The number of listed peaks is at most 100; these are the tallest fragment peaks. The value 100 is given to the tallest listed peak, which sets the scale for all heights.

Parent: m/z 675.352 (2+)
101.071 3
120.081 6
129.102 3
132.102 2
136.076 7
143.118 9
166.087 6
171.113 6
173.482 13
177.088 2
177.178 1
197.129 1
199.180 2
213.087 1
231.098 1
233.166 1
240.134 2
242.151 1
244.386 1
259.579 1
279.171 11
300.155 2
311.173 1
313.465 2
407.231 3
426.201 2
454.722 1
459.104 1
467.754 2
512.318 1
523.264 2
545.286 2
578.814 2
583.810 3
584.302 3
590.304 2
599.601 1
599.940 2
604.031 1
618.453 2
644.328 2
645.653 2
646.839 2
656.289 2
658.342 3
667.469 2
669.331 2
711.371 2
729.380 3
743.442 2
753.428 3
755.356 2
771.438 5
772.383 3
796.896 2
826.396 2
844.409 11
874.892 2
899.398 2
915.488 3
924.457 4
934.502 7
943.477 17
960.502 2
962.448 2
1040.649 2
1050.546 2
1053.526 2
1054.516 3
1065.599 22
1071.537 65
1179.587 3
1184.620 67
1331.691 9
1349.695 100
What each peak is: 166.087 y1+, 279.171 y2+, 407.231 y3+, 1050.546 y9+, 1179.587 y10+, 590.304 y10++, 646.839 y11++, 171.113 b2+, 300.155 b3+, 658.342 b6+, 729.380 b7+, 844.409 b8+, 943.477 b9+, 1071.537 b10+, 1184.620 b11+, 711.371 b7-H2O+, 826.396 b8-H2O+, 1053.526 b10-H2O+, 1054.516 b10-NH3+, 583.810 b11-H2O++, 584.302 b11-NH3++, 143.118 a2+, 1349.695 prec+, 213.087 internal ET-H2O, 231.098 internal ET, 242.151 internal QL, 101.071 immonium Q, 120.081 immonium F
Proposed peptide: GLETEKADVQLF
Confidence: secure
Modifications: none
Molecular formula: C60H96N14O21
Calculated monoisotopic mass: 1348.6874 Da
Backbone bonds with an ion: 9 of 11
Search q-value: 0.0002
Protein's organism: Homo sapiens
Measured neutral mass: 1348.689 Da

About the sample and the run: Derived from Homo sapiens. Sample details: run type: fraction series; strain: SK-N-MC expressing HLA-A*02:01; material: cells; health: Ewing sarcoma; treatment: untreated; extract: HLA class I peptides (bb7.2 immunoprecipitation); fraction: 4. Digestion protocol: none (no protease). The instrument in this experiment was Orbitrap Fusion.